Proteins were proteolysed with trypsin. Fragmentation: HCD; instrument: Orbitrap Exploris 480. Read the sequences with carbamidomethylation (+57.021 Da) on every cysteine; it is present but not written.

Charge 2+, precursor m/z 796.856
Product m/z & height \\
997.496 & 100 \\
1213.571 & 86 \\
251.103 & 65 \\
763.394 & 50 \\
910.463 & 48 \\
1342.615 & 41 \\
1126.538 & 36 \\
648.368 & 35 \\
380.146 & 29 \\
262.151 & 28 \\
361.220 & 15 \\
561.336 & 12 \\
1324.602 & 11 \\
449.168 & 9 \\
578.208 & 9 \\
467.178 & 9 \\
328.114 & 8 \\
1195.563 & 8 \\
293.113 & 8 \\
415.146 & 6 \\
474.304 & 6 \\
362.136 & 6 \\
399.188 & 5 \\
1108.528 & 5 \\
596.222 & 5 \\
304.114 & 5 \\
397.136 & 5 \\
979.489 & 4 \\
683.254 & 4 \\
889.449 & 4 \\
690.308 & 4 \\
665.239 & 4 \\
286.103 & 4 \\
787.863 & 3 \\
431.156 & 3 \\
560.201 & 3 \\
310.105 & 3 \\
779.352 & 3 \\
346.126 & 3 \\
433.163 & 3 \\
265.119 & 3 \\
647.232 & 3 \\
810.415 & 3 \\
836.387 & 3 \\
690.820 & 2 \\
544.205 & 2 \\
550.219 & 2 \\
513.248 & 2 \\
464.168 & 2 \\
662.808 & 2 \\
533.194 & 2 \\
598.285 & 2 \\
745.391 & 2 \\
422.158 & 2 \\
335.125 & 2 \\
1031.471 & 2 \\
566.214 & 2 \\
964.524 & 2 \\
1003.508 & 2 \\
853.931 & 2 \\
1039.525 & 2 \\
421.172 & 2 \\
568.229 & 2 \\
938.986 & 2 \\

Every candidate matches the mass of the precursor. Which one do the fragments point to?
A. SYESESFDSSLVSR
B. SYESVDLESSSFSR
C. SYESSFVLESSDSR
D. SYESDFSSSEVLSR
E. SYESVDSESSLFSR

A, SYESESFDSSLVSR. Match counts for b and y ions: 16 for A, 7 for B, 8 for C, 8 for D and 7 for E.

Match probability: 0.99
Interpreted peaks:
  251.10 b2
  262.15 y2
  265.12 internal-YE-CO
  286.10 internal-SES-H2O
  293.11 internal-YE
  304.11 internal-SES
  328.11 internal-ESE-H2O
  346.13 internal-ESE
  361.22 y3
  362.14 b3-H2O
  380.15 b3
  449.17 b4-H2O
  467.18 b4
  474.30 y4
  561.34 y5
  568.23 a5
  578.21 b5-H2O
  596.22 b5
  598.29 y11-H2O^2
  648.37 y6
  662.81 y12-H2O^2
  665.24 b6-H2O
  683.25 b6
  745.39 y7-H2O
  763.39 y7
  910.46 y8
  979.49 y9-H2O
  997.50 y9
  1108.53 y10-H2O
  1126.54 y10
  1195.56 y11-H2O
  1213.57 y11
  1324.60 y12-H2O
  1342.62 y12